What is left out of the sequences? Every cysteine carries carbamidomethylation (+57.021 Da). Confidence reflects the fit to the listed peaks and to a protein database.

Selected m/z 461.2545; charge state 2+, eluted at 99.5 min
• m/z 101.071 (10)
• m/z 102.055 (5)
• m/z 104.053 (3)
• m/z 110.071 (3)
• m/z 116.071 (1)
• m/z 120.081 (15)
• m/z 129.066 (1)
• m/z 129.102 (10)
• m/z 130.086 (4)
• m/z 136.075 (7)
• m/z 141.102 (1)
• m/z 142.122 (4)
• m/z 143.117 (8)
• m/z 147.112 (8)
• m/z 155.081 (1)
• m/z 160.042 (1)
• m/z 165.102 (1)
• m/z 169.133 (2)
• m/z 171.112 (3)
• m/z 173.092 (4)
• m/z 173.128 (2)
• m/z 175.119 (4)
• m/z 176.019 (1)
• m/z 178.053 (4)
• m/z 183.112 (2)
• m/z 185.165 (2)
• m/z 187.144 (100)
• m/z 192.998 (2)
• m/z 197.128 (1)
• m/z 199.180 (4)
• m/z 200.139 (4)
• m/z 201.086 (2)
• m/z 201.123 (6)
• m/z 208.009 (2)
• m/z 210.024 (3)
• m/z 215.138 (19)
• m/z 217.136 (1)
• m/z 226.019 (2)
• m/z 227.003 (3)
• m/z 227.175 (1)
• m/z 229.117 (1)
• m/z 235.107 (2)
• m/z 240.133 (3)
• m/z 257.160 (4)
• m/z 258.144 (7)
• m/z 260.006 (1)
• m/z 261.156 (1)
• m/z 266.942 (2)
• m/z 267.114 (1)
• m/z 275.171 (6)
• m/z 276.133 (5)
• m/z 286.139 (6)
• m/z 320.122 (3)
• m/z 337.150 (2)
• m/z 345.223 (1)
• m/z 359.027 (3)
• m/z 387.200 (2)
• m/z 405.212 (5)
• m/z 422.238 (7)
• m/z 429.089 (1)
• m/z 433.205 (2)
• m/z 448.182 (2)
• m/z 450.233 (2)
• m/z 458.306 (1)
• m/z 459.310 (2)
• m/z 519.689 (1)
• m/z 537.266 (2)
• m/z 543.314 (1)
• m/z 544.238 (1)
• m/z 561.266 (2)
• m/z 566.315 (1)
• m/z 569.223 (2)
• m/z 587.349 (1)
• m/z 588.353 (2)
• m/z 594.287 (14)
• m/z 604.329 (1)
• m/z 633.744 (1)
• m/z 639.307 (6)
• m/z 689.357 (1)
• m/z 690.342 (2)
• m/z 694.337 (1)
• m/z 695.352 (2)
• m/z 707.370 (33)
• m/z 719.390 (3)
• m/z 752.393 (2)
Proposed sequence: TIIGDFQK
Confidence: 70%
Not ruled out: TILGDFQK 25%
These differ only by I and L, which have the same mass.
Precursor neutral mass: 920.494 Da
Fragment ions (top candidate): {"y1": 147.112, "y2": 275.171, "y3": 422.238, "y4": 537.266, "y5": 594.287, "y6": 707.370, "b2": 215.138, "y1-H2O": 129.102, "y1-NH3": 130.086, "y2-H2O": 257.160, "y2-NH3": 258.144, "y3-NH3": 405.212, "y6-H2O": 689.357, "y6-NH3": 690.342, "b2-H2O": 197.128, "a2": 187.144, "internal IG-CO": 143.117, "internal IG": 171.112, "internal II-CO": 199.180, "internal II": 227.175, "internal FQ": 276.133, "internal IGD": 286.139, "internal GDF": 320.122, "internal IGDF": 433.205, "internal GDFQ": 448.182, "immonium Q": 101.071, "immonium F": 120.081}

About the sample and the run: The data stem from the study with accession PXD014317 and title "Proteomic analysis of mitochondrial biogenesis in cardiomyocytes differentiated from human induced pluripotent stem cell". Organisms in this study: Homo sapiens and Mus musculus. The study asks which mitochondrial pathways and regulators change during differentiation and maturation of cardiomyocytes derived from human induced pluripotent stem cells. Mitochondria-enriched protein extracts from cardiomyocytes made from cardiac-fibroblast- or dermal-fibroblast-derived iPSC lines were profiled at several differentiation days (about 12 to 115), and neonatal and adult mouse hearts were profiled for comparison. Sample conditions: material: iPSC-derived cardiomyocytes; time: day 13 of differentiation; extract: mitochondria-enriched protein extract. The peptides come from proteins digested with trypsin. Instrument = Q Exactive.